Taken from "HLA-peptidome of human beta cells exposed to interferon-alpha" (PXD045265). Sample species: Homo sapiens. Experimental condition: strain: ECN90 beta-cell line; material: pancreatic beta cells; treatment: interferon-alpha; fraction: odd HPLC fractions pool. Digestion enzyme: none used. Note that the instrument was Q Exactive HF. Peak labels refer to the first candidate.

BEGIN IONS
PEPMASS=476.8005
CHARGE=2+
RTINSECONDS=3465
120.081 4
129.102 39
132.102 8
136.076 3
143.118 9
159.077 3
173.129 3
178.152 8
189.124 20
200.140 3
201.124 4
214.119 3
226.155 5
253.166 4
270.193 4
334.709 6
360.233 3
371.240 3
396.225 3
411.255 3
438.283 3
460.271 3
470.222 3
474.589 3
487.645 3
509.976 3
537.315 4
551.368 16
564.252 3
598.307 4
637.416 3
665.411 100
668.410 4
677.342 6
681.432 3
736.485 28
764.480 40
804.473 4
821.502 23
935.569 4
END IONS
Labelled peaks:
132.10: y1
189.12: y2
214.12: int(NV)
253.17: b2-NH3
270.19: b2
396.23: int(PAIN)
411.26: b8^2
438.28: b4
551.37: b5
637.42: a6
665.41: b6
736.49: a7
764.48: b7
804.47: b8-NH3
821.50: b8
Interpretation: IRPAINVGL
Estimated confidence: secure, 99%
Modified residues: none; Monoisotopic mass: 951.5866 Da; Intensity explained: 66%; Bonds covered: 6 of 8; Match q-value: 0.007